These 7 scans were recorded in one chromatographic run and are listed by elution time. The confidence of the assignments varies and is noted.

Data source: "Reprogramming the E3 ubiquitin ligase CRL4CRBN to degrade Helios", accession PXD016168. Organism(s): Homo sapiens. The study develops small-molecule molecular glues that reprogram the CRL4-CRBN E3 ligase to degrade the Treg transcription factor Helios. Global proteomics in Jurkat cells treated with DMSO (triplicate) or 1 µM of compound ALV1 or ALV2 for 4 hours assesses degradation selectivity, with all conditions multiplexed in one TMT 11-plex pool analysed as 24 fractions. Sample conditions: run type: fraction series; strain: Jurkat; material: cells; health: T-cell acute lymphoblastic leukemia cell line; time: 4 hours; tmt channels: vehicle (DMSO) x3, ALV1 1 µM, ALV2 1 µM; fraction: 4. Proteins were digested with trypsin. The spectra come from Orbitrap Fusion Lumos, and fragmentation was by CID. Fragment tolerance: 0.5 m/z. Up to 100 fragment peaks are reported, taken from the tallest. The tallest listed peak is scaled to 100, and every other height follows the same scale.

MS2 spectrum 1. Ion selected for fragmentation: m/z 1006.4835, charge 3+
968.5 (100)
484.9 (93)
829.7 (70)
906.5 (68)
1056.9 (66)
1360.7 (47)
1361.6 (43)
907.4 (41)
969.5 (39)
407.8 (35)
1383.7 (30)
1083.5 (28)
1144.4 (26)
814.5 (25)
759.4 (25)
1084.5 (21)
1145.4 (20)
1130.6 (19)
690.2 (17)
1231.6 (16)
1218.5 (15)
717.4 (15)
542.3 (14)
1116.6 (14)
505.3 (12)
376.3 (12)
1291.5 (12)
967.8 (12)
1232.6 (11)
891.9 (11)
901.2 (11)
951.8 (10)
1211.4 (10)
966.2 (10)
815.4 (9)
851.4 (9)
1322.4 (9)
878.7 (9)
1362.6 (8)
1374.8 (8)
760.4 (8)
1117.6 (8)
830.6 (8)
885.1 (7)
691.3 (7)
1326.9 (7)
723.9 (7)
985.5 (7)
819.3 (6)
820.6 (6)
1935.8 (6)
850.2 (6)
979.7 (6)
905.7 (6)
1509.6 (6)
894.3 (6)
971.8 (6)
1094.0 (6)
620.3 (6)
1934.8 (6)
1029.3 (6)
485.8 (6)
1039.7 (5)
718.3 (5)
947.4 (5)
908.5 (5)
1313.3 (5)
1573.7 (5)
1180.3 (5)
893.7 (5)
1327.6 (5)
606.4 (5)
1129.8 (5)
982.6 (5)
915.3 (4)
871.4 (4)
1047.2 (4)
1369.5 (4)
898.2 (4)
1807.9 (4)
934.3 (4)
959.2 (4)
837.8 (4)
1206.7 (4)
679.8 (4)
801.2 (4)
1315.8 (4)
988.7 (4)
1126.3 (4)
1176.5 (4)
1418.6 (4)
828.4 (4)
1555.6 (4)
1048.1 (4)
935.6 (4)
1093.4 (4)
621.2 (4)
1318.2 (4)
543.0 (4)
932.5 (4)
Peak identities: 968.5: y7; 484.9: y7++; 829.7: y14++; 906.5: b6; 1056.9: y18++; 1360.7: b10; 1361.6: b10 M+1; 907.4: b6 M+1; 969.5: y7 M+1; 407.8: y5++; 1083.5: y8; 814.5: y5; 759.4: b5; 1084.5: y8 M+1; 1231.6: b9; 717.4: y4; 542.3: y8++; 1116.6: b8; 505.3: y2; 376.3: y1; 967.8: b16++; 1232.6: b9 M+1; 951.8: y16++; 815.4: y5 M+1; 760.4: b5 M+1; 1117.6: b8 M+1; 985.5: b7-H2O; 1935.8: b16 M+1; 620.3: y3; 1934.8: b16; 718.3: y4 M+1; 606.4: y10++; 871.4: y6; 679.8: y11++; 1315.8: y22++; 932.5: b15++
Assignment: [TMT6plex]-SAELEFPLDEPDSM[Oxidation]GADPGPPDEK[TMT6plex]
Estimated confidence: 99%

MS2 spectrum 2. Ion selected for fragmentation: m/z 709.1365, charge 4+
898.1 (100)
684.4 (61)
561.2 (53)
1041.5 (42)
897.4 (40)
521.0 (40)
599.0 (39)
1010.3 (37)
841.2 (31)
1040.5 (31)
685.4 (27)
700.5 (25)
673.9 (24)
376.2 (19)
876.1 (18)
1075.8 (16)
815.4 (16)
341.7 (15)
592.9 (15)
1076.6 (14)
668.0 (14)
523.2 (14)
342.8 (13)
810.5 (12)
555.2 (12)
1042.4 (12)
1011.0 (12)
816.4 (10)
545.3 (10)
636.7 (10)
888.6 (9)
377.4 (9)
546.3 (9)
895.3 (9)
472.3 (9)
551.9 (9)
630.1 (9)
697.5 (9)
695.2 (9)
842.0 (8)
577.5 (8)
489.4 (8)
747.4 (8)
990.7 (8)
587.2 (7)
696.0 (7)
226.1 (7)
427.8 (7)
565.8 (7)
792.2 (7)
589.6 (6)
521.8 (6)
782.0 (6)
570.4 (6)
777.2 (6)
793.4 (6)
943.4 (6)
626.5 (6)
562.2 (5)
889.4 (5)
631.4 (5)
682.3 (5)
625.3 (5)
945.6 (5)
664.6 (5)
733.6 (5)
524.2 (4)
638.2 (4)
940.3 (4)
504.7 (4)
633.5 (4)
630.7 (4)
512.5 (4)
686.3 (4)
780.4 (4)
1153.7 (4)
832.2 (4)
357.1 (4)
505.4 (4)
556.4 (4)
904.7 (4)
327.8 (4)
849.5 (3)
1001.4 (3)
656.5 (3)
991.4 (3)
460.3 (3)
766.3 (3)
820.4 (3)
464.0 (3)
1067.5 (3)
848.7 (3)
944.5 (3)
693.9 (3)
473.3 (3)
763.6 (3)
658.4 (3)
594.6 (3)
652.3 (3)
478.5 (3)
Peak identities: 684.4: y6; 561.2: b13+++; 1041.5: y18++; 897.4: b14++; 521.0: y9++; 599.0: b14+++; 1010.3: b16++; 841.2: b13++; 1040.5: y9; 685.4: y6 M+1; 673.9: b16+++; 1075.8: b17++; 815.4: y7; 341.7: b4++; 816.4: y7 M+1; 545.3: b3; 888.6: b14-H2O++; 472.3: y4; 695.2: b11++; 587.2: y5; 943.4: y8; 682.3: b4; 1153.7: y10; 944.5: y8 M+1; 473.3: y4 M+1
Assignment: [TMT6plex]-VTDHATTALLHYQLPQMPDVVVR
Estimated confidence: 99%

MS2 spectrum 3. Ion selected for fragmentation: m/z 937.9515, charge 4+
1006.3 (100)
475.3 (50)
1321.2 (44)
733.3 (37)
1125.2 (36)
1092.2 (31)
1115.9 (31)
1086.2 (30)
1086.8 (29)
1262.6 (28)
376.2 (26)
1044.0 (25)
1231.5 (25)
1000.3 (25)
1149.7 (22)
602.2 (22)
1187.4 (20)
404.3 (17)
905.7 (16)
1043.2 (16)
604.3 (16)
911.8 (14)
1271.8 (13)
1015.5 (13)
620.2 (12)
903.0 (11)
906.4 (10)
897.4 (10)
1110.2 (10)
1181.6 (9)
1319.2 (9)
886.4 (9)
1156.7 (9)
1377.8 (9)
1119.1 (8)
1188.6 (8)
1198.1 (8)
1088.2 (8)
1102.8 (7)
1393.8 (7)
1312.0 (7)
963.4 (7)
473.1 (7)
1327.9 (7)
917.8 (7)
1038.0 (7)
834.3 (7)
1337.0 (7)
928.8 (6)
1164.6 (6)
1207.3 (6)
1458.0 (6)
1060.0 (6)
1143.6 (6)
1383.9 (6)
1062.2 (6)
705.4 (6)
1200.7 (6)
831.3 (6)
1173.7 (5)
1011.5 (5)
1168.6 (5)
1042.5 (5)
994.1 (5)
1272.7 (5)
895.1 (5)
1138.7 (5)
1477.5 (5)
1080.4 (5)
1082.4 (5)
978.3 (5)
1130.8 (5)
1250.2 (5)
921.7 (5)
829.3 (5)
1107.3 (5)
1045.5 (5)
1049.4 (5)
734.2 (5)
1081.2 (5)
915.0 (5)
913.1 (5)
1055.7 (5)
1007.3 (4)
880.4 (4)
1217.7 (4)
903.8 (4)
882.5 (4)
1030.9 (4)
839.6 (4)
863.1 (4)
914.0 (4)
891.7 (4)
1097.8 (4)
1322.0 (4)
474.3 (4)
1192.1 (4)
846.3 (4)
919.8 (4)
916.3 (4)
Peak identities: 1006.3: y26+++; 475.3: y2; 733.3: b6; 1115.9: y29+++; 1086.8: y28+++; 376.2: y1; 1044.0: y27+++; 1149.7: y30+++; 602.2: b5-H2O; 1187.4: y31+++; 404.3: b3; 604.3: y3; 620.2: b5; 903.0: y23+++; 1393.8: b26++; 963.4: y6; 705.4: y4; 1042.5: b9; 1138.7: y19++; 734.2: b6 M+1
Assignment: [Acetyl]-M[Oxidation]ITSELPVLQDSTNETTAHSDAGSELEETEVK[TMT6plex]
Estimated confidence: 99%

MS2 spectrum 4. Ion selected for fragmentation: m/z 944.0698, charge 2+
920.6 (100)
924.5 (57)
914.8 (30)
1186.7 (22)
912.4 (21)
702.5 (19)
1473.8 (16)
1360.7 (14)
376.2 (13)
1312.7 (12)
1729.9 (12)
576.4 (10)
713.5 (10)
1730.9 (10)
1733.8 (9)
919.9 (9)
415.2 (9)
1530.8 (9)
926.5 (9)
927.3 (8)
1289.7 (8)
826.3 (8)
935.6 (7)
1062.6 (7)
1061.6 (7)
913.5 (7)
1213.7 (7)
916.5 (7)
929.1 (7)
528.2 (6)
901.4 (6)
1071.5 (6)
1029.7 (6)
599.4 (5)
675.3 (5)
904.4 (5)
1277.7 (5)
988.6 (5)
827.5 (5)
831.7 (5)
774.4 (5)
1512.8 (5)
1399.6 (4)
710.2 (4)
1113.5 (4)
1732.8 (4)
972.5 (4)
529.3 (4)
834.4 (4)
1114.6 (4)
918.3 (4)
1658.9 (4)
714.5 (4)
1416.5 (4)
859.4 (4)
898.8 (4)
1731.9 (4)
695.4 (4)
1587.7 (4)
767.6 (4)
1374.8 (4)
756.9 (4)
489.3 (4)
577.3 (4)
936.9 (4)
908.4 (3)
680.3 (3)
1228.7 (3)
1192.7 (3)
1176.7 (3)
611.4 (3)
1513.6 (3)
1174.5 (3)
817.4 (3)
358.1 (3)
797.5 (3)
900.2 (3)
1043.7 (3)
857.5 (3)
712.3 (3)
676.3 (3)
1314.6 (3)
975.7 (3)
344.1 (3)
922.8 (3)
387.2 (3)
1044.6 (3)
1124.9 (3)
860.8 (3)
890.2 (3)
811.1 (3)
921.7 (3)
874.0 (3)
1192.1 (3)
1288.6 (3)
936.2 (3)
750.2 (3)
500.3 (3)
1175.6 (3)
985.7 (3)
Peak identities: 376.2: y1; 576.4: y3; 713.5: b5; 415.2: b2; 1061.6: y8; 913.5: b7; 599.4: b4; 1512.8: y13-NH3; 1113.5: b9; 714.5: b5 M+1; 695.4: b5-H2O; 489.3: y2; 577.3: y3 M+1; 358.1: b1; 1043.7: y8-H2O; 387.2: a2; 1288.6: y10; 500.3: a3
Assignment: [TMT6plex]-QGIANLSAEVVSLK[TMT6plex]
Estimated confidence: 90%

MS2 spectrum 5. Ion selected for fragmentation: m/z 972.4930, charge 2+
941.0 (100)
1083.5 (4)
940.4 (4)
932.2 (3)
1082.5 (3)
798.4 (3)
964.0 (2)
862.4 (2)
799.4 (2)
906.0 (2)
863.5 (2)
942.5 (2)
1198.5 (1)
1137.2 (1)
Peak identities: 1082.5: y9; 862.4: b5
Assignment: [TMT6plex]-EQM[Oxidation]LDTSSLLQFMR
Estimated confidence: 60%

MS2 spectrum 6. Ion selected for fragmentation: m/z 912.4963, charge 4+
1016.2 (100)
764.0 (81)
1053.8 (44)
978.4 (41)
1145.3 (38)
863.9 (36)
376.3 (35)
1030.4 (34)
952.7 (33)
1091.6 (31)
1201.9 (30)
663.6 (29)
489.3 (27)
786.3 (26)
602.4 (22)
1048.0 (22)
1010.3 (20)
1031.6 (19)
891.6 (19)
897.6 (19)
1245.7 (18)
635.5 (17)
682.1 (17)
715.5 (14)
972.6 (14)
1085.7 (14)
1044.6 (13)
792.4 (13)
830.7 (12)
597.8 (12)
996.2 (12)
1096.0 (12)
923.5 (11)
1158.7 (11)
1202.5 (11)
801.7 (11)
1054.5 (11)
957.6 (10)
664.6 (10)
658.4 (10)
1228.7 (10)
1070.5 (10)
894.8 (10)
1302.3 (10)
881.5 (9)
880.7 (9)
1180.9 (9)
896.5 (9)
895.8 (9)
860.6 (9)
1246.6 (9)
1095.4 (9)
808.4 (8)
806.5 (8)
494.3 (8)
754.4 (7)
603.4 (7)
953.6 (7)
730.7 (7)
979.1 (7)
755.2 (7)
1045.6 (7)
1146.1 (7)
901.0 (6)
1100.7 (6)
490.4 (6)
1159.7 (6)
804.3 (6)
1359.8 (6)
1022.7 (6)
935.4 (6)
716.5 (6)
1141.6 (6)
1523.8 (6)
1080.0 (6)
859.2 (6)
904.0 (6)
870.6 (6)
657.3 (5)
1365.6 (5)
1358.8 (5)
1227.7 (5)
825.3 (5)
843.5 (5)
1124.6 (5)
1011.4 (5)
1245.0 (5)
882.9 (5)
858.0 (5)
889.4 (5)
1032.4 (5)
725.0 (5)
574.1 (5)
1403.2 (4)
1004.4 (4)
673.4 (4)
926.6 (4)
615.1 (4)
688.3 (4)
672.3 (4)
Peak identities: 1145.3: b21++; 376.3: y1; 952.7: b17++; 1201.9: b22++; 663.6: b11++; 489.3: y2; 602.4: y3; 1245.7: y9; 715.5: y4; 1044.6: y7; 996.2: b18++; 1158.7: y8; 957.6: y6; 1228.7: y9-NH3; 1302.3: b24++; 860.6: b15++; 1246.6: y9 M+1; 1095.4: b20++; 494.3: b7++; 603.4: y3 M+1; 1045.6: y7 M+1; 490.4: y2 M+1; 1159.7: y8 M+1; 716.5: y4 M+1; 1358.8: y10; 1227.7: y9-H2O; 843.5: y5; 1245.0: b23++
Assignment: [TMT6plex]-DSNMGPRPPGSPPEAALSAQVLSNSNQLLLK[TMT6plex]
Estimated confidence: 99%

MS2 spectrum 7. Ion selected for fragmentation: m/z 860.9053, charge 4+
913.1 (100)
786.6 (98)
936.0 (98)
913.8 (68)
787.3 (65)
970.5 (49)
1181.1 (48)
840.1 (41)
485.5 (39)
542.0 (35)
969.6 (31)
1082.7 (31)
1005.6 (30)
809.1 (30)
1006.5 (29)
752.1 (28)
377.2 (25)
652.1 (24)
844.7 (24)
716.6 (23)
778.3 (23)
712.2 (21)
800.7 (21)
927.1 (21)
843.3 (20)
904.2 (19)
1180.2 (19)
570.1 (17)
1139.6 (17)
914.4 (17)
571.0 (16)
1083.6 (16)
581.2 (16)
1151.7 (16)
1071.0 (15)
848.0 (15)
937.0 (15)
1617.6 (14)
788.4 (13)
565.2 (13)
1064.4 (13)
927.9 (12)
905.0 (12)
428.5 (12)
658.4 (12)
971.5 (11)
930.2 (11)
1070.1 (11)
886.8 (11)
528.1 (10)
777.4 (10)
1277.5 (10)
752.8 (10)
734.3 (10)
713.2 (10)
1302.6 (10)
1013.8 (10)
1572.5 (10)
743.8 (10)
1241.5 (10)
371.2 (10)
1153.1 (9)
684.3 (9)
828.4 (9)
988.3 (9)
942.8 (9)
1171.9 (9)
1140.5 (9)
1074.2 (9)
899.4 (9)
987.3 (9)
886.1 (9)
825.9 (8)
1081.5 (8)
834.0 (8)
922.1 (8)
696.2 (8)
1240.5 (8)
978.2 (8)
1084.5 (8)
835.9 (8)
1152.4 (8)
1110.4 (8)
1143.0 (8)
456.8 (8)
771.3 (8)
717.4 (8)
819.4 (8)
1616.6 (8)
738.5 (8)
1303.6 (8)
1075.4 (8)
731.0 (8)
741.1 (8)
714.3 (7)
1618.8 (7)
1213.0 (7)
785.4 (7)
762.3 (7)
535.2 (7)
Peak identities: 913.1: y18++; 786.6: y15++; 936.0: b18++; 485.5: b9++; 542.0: b10++; 969.6: b9; 1082.7: b10; 1005.6: y20++; 377.2: b1; 712.2: y6; 843.3: y7; 1180.2: y23++; 1139.6: b11; 1083.6: b10 M+1; 1151.7: y22++; 565.2: y5; 930.2: y8; 1070.1: y21++; 713.2: y6 M+1; 1302.6: b12; 684.3: b4; 1140.5: b11 M+1; 1074.2: y10; 987.3: y9; 886.1: b17++; 835.9: y16++; 1616.6: b15; 1303.6: b12 M+1
Assignment: [TMT6plex]-FPPLGGGGGIGYEANPGVPPATMSGSMM[Oxidation]GSDMR
Estimated confidence: 40%
Could also be: [TMT6plex]-FPPLGGGGGIGYEANPGVPPATMSGSMMGSDM[Oxidation]R (prob. 35%); [TMT6plex]-FPPLGGGGGIGYEANPGVPPATMSGSM[Oxidation]MGSDMR (prob. 20%)
Too few site-determining ions to place the modification firmly.